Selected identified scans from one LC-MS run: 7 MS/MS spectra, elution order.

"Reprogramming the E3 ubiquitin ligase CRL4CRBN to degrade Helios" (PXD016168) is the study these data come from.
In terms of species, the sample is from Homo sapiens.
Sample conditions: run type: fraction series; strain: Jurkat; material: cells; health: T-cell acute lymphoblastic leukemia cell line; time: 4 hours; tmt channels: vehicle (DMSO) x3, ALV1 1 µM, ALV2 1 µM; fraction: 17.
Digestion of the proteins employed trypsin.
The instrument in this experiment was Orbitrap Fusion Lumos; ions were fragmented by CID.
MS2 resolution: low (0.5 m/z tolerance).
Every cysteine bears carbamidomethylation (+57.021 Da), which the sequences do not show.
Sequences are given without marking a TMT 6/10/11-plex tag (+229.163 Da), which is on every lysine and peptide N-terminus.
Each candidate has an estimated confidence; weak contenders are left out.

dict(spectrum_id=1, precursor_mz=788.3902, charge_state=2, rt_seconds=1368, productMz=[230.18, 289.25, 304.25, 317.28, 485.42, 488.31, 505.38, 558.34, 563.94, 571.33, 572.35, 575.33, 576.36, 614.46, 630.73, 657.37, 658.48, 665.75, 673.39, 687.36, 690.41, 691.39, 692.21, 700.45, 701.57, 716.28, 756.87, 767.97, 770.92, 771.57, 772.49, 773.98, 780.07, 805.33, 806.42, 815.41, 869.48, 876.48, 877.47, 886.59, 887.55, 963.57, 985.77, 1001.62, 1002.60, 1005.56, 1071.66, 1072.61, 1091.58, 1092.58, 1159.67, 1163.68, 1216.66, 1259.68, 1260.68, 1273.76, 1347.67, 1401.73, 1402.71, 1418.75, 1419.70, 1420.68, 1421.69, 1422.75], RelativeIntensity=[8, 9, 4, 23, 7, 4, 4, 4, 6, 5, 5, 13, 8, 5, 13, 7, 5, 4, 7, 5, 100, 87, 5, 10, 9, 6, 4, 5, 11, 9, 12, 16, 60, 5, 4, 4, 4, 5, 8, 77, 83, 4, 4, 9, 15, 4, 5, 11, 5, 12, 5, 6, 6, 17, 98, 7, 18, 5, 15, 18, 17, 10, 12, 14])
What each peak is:
- a1, 289.25
- b1, 317.28
- b3, 485.42
- y4-NH3, 488.31
- y4, 505.38
- b4, 572.35
- y12++, 630.73
- y6-NH3, 673.39
- y6, 690.41
- b5, 700.45
- b6, 771.57
- y7, 805.33
- b7-NH3, 869.48
- y8, 876.48
- b7, 886.59
- b9, 1071.66
- y10, 1091.58
- y12, 1259.68
- b12, 1401.73
First choice: SPASQADGQSGWR
Confidence: very high, 99%
Modifications: only the fixed ones | Matched intensity: 32% | Cleavages seen: 8 of 12 | Neutral mass: 1574.766 Da

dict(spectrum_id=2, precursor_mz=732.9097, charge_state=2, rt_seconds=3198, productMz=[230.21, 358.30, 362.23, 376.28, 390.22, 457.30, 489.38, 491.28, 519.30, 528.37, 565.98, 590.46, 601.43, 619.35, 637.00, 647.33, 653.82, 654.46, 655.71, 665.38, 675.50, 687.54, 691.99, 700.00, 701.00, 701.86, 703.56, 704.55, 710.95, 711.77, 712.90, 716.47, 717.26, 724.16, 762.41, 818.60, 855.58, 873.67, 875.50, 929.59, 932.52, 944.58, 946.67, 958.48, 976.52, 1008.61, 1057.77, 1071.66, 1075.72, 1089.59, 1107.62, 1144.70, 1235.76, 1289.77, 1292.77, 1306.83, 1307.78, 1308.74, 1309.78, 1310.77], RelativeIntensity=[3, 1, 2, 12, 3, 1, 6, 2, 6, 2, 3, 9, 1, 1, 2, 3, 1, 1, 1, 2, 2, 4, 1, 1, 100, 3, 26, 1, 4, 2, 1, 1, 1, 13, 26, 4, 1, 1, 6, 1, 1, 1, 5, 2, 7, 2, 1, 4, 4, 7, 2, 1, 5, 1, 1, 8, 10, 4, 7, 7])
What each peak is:
- y1, 376.28
- b1, 390.22
- y2, 489.38
- b2, 519.30
- y3, 590.46
- b3, 647.33
- y4, 703.56
- y4 isotope, 704.55
- p-H2O++, 724.16
- b4, 762.41
- y5, 818.60
- b5, 875.50
- y6, 946.67
- b6-H2O, 958.48
- b6, 976.52
- b7-H2O, 1071.66
- y7, 1075.72
- b7, 1089.59
First choice: CEQDLTIK
Confidence: very high, 99%
Modifications: only the fixed ones | Matched intensity: 42% | Cleavages seen: 7 of 7 | Neutral mass: 1463.805 Da

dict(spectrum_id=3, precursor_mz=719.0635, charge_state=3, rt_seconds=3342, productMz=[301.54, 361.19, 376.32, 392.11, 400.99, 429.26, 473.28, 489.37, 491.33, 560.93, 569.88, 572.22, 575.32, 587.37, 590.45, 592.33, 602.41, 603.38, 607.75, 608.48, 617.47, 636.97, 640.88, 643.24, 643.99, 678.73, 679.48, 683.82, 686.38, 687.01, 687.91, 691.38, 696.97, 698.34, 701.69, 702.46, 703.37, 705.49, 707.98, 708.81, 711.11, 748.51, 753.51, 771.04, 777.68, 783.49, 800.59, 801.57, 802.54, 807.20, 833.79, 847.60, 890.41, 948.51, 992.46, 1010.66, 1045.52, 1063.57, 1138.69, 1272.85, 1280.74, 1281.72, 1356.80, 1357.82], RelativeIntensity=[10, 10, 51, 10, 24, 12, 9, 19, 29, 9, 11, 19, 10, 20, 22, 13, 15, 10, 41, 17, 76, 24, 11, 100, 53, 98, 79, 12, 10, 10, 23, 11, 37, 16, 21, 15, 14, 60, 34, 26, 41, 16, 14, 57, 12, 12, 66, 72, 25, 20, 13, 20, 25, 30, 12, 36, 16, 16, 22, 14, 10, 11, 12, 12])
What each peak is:
- y1, 376.32
- y5++, 400.99
- b2, 473.28
- b8++, 572.22
- y3, 602.41
- b9++, 607.75
- b10++, 643.24
- b11++, 678.73
- y4-NH3, 686.38
- b13++, 777.68
- y5-NH3, 783.49
- y5, 800.59
- b15++ or y15-H2O++, 890.41
First choice: QDQSNVQIAAAPTPEK
Confidence: high, 90%
Modifications: only the fixed ones | Matched intensity: 29% | Cleavages seen: 7 of 15 | Neutral mass: 2154.169 Da

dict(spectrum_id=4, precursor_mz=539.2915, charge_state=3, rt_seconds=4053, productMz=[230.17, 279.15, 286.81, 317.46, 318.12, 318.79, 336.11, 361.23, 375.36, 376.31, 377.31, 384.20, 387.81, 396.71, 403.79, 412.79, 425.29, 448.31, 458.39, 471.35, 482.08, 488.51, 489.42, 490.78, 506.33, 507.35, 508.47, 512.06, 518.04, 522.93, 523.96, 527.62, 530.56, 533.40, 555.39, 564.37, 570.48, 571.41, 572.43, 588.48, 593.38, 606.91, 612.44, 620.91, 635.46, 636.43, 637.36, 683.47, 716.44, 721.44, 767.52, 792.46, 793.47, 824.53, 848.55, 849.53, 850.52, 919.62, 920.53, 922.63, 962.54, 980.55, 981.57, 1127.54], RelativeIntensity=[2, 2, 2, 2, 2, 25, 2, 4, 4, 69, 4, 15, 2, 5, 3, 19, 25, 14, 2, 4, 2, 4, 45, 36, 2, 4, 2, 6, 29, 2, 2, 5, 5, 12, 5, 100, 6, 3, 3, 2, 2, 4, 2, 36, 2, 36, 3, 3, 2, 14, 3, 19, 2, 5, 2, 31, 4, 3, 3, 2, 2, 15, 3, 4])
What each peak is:
- y3++, 318.79
- y1, 376.31
- y1 isotope, 377.31
- y4++, 384.20
- y5++, 412.79
- b6++, 425.29
- y6++, 448.31
- y2, 489.42
- b7++, 490.78
- p-H2O+++, 533.40
- b8++, 564.37
- b3, 593.38
- b9++, 620.91
- y3, 636.43
- y3 isotope, 637.36
- b4, 721.44
- y4, 767.52
- b5, 792.46
- b5 isotope, 793.47
- y5, 824.53
- b6, 849.53
- b6 isotope, 850.52
- b7, 980.55
- b7 isotope, 981.57
- b8, 1127.54
First choice: AYEQAGMM[Oxidation]LK
Confidence: very high, 99%
Modifications: oxidation on M8 | Matched intensity: 79% | Cleavages seen: 7 of 9 | Neutral mass: 1614.853 Da

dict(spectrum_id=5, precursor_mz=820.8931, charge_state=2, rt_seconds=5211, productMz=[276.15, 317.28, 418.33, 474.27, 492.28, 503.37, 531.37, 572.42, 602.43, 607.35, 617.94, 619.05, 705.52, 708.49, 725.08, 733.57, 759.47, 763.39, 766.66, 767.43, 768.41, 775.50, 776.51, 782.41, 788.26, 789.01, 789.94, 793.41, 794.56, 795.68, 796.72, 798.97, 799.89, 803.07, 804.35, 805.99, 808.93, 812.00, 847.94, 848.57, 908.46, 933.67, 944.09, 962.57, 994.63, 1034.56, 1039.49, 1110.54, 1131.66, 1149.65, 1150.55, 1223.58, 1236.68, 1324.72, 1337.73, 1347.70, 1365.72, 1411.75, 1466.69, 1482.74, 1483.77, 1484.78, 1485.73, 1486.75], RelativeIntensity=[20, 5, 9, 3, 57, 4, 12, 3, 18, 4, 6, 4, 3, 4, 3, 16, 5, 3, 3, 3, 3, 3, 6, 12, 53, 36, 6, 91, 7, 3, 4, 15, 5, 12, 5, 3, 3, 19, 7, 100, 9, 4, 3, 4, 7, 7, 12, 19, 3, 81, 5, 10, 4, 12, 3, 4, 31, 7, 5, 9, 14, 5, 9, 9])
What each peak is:
- y2, 276.15
- b1, 317.28
- b2, 418.33
- y4-H2O, 474.27
- y4, 492.28
- a3, 503.37
- b3, 531.37
- b4, 602.43
- y5, 607.35
- a5, 705.52
- b5, 733.57
- y6-H2O, 775.50
- y6, 793.41
- y6 isotope, 794.56
- p-H2O++, 812.00
- b6, 848.57
- y7, 908.46
- b7, 1034.56
- y8, 1039.49
- y9, 1110.54
- b8-H2O, 1131.66
- b8, 1149.65
- b8 isotope, 1150.55
- y10, 1223.58
- b9, 1236.68
- y11, 1324.72
- a10, 1337.73
- b10-H2O, 1347.70
- b10, 1365.72
- b11, 1466.69
First choice: STLAMDWDSETR
Confidence: very high, 99%
Modifications: only the fixed ones | Matched intensity: 67% | Cleavages seen: 11 of 11 | Neutral mass: 1639.772 Da

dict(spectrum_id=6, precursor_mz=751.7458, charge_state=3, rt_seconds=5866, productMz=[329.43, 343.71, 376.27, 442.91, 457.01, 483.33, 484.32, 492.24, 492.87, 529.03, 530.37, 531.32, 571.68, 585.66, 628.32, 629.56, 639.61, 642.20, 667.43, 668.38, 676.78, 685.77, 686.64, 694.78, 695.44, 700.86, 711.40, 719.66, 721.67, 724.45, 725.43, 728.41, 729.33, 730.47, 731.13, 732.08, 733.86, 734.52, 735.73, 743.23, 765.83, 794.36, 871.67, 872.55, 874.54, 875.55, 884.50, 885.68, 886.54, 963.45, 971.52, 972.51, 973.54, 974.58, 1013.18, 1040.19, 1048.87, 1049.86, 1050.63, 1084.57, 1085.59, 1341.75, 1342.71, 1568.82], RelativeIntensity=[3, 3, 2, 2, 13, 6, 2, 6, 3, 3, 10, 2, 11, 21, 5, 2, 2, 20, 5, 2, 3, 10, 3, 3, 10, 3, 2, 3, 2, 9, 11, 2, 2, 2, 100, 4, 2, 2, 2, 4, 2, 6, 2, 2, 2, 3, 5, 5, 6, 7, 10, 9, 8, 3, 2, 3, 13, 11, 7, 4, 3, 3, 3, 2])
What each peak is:
- y9++, 442.91
- b4++, 457.01
- y5, 483.33
- y5 isotope, 484.32
- b6++, 585.66
- b7++, 642.20
- y7, 667.43
- y7 isotope, 668.38
- b8++, 685.77
- y8, 724.45
- y9, 884.50
- y10, 971.52
- b16++, 1040.19
- y11, 1084.57
- y11 isotope, 1085.59
- y13, 1341.75
- y13 isotope, 1342.71
First choice: VKPEAWLSCGPSPGPGR
Confidence: very high, 99%
Modifications: only the fixed ones | Matched intensity: 29% | Cleavages seen: 8 of 16 | Neutral mass: 2252.216 Da

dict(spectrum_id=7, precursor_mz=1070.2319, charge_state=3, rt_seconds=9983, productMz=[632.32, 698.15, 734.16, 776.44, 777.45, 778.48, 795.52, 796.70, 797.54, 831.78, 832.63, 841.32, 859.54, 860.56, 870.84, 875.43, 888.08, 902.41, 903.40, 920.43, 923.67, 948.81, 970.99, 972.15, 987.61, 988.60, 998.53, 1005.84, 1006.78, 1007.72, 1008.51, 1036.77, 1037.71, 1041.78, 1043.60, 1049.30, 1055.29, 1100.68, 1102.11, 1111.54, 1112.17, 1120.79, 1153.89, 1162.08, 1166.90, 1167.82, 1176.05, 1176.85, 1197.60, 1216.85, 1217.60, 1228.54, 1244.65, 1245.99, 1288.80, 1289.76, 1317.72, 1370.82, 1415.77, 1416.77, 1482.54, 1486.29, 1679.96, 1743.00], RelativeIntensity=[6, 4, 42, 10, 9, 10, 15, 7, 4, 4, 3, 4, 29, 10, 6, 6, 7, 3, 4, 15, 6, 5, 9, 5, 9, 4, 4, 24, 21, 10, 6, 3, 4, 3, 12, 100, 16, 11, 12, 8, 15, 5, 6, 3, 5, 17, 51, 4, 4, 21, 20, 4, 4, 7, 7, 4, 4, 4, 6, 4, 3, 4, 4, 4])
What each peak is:
- b11++, 734.16
- y9, 859.54
- y9 isotope, 860.56
- b14++ or y18-H2O++, 920.43
- b15++, 948.81
- y10, 987.61
- y10 isotope, 988.60
- b16++ or y20-H2O++, 1005.84
- b17++, 1055.29
- y11, 1100.68
- b19++, 1176.05
- y14, 1370.82
- b26++, 1482.54
- y17, 1743.00
First choice: DVNLRPEQLGDICVGNVLQPGAGAIM[Oxidation]AR
Confidence: high, 90%
Modifications: oxidation on M26 | Matched intensity: 33% | Cleavages seen: 7 of 27 | Neutral mass: 3207.674 Da